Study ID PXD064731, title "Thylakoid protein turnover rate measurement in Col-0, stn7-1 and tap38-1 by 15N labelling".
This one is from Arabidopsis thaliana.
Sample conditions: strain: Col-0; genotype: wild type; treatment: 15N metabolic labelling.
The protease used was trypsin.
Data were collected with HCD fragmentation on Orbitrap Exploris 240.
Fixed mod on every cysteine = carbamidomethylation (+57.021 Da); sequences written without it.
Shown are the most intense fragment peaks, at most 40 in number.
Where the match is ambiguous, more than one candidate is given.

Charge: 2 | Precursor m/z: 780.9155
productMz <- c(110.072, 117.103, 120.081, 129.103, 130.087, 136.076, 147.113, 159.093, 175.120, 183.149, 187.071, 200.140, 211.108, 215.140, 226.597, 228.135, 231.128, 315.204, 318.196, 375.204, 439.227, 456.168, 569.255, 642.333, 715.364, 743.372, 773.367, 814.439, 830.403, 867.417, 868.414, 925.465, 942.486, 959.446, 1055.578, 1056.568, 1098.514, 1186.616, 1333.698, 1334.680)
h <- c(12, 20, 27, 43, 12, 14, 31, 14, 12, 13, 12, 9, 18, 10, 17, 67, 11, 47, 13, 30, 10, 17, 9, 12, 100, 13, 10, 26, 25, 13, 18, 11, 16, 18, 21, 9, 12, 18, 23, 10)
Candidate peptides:
1. VQFMLQVPQDDIK (99%)
Modifications: none; Explained intensity: 54%; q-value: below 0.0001; Residues the ladder does not order: V1-Q2, P8-I12
Identified fragments: y6+ 715.364, b2+ 228.135, y1-H2O+ 129.103, y1+ 147.113, b3+ 375.204, immonium F 120.081, y7+ 814.439, y11+ 1333.698, y9+ 1055.578, b2-NH3+ 211.108, y8+ 942.486, y1-NH3+ 130.087, y8-NH3+ 925.465, PQDDI internal 569.255, a2+ 200.140